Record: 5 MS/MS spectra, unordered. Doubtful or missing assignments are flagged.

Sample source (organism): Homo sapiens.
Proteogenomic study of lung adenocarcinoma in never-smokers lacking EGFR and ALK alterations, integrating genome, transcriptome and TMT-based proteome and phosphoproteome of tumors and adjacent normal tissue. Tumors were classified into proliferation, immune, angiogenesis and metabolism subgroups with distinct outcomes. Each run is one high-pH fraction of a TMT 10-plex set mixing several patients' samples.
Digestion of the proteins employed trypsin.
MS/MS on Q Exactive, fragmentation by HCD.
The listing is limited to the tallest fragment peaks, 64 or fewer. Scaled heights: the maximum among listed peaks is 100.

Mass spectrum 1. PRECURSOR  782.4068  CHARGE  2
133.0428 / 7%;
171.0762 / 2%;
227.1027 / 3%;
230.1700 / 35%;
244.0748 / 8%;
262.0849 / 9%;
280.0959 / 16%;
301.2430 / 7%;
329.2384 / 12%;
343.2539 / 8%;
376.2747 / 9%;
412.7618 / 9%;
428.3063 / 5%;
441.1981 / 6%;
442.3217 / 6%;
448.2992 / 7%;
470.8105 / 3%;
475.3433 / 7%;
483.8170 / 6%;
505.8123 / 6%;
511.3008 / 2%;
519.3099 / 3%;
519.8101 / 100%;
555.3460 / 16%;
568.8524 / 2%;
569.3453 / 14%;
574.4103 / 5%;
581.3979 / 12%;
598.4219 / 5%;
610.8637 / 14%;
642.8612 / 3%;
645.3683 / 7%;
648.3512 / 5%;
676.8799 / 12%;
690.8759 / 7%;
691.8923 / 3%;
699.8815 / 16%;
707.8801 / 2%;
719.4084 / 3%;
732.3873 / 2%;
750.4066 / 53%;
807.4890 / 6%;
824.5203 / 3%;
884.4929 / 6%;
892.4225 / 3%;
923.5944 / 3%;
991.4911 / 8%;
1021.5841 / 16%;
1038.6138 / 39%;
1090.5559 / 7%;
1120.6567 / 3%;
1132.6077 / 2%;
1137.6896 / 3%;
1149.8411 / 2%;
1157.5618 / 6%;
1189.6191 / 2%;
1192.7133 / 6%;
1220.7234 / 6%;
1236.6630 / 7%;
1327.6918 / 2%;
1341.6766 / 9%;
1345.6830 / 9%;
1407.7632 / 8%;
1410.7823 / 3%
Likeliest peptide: [TMT6plex]-LVRPEVDVM[Oxidation]C[Carbamidomethyl]T, 99%
Explained intensity: 60%
Taxon: Homo sapiens
What each peak is: 280.0959: y_2; 343.2539: b_1; 442.3217: b_2; 598.4219: b_3; 824.5203: b_5; 412.7618: b_5^2; 923.5944: b_6; 1038.6138: b_7; 519.8101: b_7^2; 1137.6896: b_8; 569.3453: b_8^2; 642.8612: b_9^2; 262.0849: y_2-H2O; 1157.5618: y_10-CH4SO; 581.3979: b_3-NH3; 807.4890: b_5-NH3; 1021.5841: b_7-NH3; 511.3008: b_7-NH3^2; 1120.6567: b_8-NH3; 1220.7234: b_9-CH4SO; 750.4066: parent-CH4SO^2; 227.1027: internal PE; 441.1981: internal PEVD; 133.0428: immonium C(cam); 230.1700: whole tag

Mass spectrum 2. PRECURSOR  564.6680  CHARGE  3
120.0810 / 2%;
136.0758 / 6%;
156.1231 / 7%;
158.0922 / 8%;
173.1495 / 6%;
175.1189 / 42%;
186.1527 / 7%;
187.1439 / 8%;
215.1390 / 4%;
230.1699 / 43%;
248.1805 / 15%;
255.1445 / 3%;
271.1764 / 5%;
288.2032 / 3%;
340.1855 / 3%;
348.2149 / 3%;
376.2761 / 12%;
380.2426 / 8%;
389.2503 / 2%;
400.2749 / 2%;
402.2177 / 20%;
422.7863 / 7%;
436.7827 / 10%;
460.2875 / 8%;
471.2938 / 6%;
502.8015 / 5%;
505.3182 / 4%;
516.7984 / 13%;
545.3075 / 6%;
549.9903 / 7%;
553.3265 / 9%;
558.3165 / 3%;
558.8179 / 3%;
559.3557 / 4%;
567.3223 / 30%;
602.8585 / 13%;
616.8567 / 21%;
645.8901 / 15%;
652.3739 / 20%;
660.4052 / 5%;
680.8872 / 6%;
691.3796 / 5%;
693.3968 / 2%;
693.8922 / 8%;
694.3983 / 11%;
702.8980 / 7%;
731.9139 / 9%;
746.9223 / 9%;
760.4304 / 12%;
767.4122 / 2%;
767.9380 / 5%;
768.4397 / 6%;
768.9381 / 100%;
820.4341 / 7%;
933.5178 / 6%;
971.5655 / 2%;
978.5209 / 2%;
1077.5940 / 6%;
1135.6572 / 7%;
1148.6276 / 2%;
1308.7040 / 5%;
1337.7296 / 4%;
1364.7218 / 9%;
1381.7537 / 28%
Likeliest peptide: [TMT6plex]-GDK[TMT6plex]LC[Carbamidomethyl]TVATLR, 99%
Explained intensity: 46%
Taxon: Homo sapiens
What each peak is: 175.1189: y_1; 288.2032: y_2; 389.2503: y_3; 460.2875: y_4; 559.3557: y_5; 660.4052: y_6; 820.4341: y_7; 933.5178: y_8; 645.8901: y_9^2; 402.2177: b_2; 380.2426: b_3^2; 436.7827: b_4^2; 516.7984: b_5^2; 567.3223: b_6^2; 616.8567: b_7^2; 652.3739: b_8^2; 702.8980: b_9^2; 158.0922: y_1-NH3; 271.1764: y_2-NH3; 558.3165: b_6-H2O^2; 693.8922: b_9-H2O^2; 230.1699: whole tag; 558.8179: b_6-H2O^2 M+1; 694.3983: b_9-H2O^2 M+1

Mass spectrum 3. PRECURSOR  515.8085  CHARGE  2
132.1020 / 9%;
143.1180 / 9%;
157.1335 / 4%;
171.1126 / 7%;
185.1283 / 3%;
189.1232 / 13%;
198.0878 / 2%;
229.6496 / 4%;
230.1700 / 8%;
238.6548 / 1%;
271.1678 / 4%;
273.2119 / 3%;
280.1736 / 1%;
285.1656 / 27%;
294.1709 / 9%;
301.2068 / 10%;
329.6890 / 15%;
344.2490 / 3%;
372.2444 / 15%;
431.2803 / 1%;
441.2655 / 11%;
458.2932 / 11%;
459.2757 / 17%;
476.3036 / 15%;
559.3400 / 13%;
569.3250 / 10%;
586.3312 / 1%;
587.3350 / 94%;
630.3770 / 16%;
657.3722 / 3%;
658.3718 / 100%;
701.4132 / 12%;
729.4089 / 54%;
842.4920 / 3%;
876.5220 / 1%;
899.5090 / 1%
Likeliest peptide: [TMT6plex]-AASQAALGL, 99%
Explained intensity: 80%
Taxon: Homo sapiens
What each peak is: 132.1020: y_1; 189.1232: y_2; 301.2068: b_1; 372.2444: b_2; 459.2757: b_3; 587.3350: b_4; 658.3718: b_5; 729.4089: b_6; 842.4920: b_7; 899.5090: b_8; 171.1126: y_2-H2O; 441.2655: b_3-H2O; 569.3250: b_4-H2O; 273.2119: a_1; 344.2490: a_2; 431.2803: a_3; 559.3400: a_4; 630.3770: a_5; 701.4132: a_6; 157.1335: internal AL-CO; 185.1283: internal AL; 230.1700: whole tag

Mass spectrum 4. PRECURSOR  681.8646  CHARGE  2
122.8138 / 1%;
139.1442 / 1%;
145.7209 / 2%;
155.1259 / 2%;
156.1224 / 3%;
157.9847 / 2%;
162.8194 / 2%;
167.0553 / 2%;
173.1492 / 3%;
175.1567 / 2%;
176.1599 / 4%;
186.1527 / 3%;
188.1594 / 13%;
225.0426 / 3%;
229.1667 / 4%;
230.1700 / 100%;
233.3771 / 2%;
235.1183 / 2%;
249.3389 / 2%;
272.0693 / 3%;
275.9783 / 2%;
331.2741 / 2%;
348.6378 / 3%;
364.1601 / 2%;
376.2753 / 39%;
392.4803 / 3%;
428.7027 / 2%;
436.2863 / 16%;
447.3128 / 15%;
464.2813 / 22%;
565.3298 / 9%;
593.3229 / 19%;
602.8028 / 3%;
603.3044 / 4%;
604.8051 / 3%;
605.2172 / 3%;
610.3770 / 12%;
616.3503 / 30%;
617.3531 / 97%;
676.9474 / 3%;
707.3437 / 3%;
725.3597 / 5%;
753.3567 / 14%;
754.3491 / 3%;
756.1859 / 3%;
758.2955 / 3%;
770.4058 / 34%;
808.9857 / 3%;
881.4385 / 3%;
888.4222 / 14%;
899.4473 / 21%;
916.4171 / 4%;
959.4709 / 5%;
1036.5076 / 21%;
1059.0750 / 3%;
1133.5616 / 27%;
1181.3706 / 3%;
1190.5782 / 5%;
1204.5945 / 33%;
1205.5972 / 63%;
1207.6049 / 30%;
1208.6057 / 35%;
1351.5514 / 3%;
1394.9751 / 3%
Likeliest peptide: [TMT6plex]-PHEC[Carbamidomethyl]YAK[TMT6plex], 99%
Explained intensity: 44%
Taxon: Homo sapiens
What each peak is: 376.2753: y_1; 447.3128: y_2; 610.3770: y_3; 770.4058: y_4; 899.4473: y_5; 1036.5076: y_6; 464.2813: b_2; 593.3229: b_3; 753.3567: b_4; 916.4171: b_5; 881.4385: y_5-H2O; 436.2863: a_2; 565.3298: a_3; 725.3597: a_4; 888.4222: a_5; 230.1700: whole tag

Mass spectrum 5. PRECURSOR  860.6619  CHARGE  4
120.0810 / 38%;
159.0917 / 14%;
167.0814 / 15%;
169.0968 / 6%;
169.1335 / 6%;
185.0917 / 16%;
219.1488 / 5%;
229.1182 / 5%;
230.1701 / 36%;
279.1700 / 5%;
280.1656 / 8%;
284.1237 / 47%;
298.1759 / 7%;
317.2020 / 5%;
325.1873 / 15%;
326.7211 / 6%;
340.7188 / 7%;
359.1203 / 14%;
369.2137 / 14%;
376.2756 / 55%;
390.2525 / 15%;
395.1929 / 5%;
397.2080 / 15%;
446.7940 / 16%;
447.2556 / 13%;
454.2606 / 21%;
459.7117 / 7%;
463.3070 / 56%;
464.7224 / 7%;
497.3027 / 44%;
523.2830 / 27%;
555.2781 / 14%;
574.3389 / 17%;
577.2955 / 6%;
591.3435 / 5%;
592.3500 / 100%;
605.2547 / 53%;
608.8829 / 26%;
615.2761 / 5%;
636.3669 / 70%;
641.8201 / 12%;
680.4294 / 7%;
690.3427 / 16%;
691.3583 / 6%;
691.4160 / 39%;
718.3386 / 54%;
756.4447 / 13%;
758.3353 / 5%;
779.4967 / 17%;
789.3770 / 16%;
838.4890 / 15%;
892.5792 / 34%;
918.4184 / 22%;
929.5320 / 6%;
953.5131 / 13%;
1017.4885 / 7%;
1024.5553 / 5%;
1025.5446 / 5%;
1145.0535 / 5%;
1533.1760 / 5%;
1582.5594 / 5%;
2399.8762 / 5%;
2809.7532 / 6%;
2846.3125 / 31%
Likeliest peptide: [TMT6plex]-SHC[Trioxidation]IAEVENDEM[Oxidation]PADLPSLAADFVESK[TMT6plex], 65% or [TMT6plex]-SHC[Trioxidation]IAEVENDEMPADLP[Oxidation]SLAADFVESK[TMT6plex], 10% or [TMT6plex]-SHC[Trioxidation]IAEVENDEMP[Oxidation]ADLPSLAADFVESK[TMT6plex], 10%
The fragments leave the site open.
Taxon: Homo sapiens
What each peak is (best match): 376.2756: y_1; 463.3070: y_2; 592.3500: y_3; 691.4160: y_4; 838.4890: y_5; 953.5131: y_6; 1024.5553: y_7; 317.2020: b_1; 454.2606: b_2; 605.2547: b_3; 718.3386: b_4; 789.3770: b_5; 395.1929: b_5^2; 918.4184: b_6; 459.7117: b_6^2; 1017.4885: b_7; 574.3389: y_3-H2O; 690.3427: a_4; 167.0814: internal PS-H2O; 169.0968: internal PA; 185.0917: internal PS; 229.1182: internal EV; 280.1656: internal LPS-H2O; 284.1237: internal PAD; 298.1759: internal LPS; 359.1203: internal END; 369.2137: internal PSLA; 397.2080: internal PADL; 555.2781: internal PSLAAD; 120.0810: immonium F; 230.1701: whole tag